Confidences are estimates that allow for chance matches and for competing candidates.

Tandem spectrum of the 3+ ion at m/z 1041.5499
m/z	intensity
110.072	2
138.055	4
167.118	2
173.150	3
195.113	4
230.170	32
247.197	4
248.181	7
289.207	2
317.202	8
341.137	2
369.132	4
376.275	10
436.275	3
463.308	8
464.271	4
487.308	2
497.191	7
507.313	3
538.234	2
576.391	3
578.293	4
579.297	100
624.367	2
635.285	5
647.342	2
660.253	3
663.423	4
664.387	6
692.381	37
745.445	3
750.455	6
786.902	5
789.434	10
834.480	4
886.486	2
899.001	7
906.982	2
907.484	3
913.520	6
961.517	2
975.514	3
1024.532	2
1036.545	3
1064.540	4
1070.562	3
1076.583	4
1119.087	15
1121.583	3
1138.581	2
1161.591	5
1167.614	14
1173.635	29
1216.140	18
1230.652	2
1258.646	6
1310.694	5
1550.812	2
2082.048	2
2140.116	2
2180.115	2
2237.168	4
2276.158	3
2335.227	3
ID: (tmt)-SFDIPPPPMDEK(tmt)HPYYSSISK(tmt) [firm, 99%]
Mods: a TMT 6/10/11-plex tag on the N-terminus, a TMT 6/10/11-plex tag on K12 and a TMT 6/10/11-plex tag on K21
Calculated mass: 3121.6403 Da
Error: -4.0 ppm
Explained intensity: 81%
Cleavages seen: 18 of 20
Protein's organism: Equus caballus
Precursor neutral mass: 3121.628 Da
Fragment assignments:
mz,ion
376.275,y1
463.308,y2
576.391,y3
663.423,y4
750.455,y5
913.520,y6
1076.583,y7
1173.635,y8
1310.694,y9
834.480,y10++
899.001,y11++
2140.116,y14
1070.562,y14++
2237.168,y15
1119.087,y15++
1167.614,y16++
1216.140,y17++
317.202,b1
464.271,b2
579.297,b3
692.381,b4
789.434,b5
886.486,b6
906.982,b12++
975.514,b13++
647.342,y9-NH3++
289.207,a1
436.275,a2
664.387,a4
167.118,int(PP-CO)
195.113,int(PP)
487.308,int(EK(tmt))
538.234,int(PPPMD)
624.367,int(EK(tmt)H)
635.285,int(PPPPMD)
110.072,imm. H
230.170,whole tag
907.484,b12++ isotope

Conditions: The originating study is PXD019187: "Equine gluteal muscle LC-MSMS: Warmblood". The biological source of the sample is Equus caballus. The sample: strain: Warmblood; material: gluteus medius muscle; mixed groups: myofibrillar myopathy and control horses in one TMT10 set; extract: RIPA buffer protein extract, tryptic peptides. Proteolysis was carried out with trypsin. Spectra were acquired on Q Exactive HF.